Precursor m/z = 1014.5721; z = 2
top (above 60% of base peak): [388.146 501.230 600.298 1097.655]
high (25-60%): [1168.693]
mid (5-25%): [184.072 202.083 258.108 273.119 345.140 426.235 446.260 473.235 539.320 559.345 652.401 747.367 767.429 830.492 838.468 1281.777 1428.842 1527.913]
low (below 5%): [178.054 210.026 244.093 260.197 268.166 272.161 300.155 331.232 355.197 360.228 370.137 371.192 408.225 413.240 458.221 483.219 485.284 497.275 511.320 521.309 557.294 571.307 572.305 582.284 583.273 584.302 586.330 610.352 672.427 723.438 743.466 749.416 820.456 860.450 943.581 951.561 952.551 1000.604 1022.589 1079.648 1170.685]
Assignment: [+43.0058]-SAADIVFLAPGLSAIIDALK (very likely)
Formula: C93H154N22O28
Theoretical neutral mass: 2027.1303 Da
Precursor error: -0.3 ppm
Explained intensity: 85%
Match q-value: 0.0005
Observed mass: 2027.130 Da
Stretches of unproven order: S1-A2, L19-K20
Peak annotations:
y11	1097.655
b4	388.146
b5	501.230
b6	600.298
y12	1168.693
b7	747.367
y14	1428.842
y13	1281.777
AAD internal	258.108
PGLSAI internal	539.320
a5	473.235
b3	273.119
y15	1527.913
y5	559.345
PGLSA internal	426.235
y8	830.492
b2-18	184.072
b2	202.083
y4	446.260
y6	672.427
y10	1000.604
y7	743.466
ADI internal	300.155
PGL internal	268.166
b4-18	370.137
IVF internal	360.228
y11-18	1079.648
y3	331.232
a6	572.305
PGLS internal	355.197
b6-18	582.284
AADI internal	371.192
y9	943.581
y2	260.197
b8	860.450
AIID internal	413.240
LSA internal	272.161
b5-18	483.219

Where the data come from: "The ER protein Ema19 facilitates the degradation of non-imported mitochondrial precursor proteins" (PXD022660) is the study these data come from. The study's record names Chlamydomonas reinhardtii and Saccharomyces cerevisiae. Conditions of this sample: material: cell lysate; medium: full medium with 2% glucose; extract: GFP-Trap co-immunoprecipitation, on-bead tryptic digest. Proteins were subjected to digestion with trypsin. Instrument used: Q Exactive HF. The software merged each recognised isotope cluster into one peak at charge 1.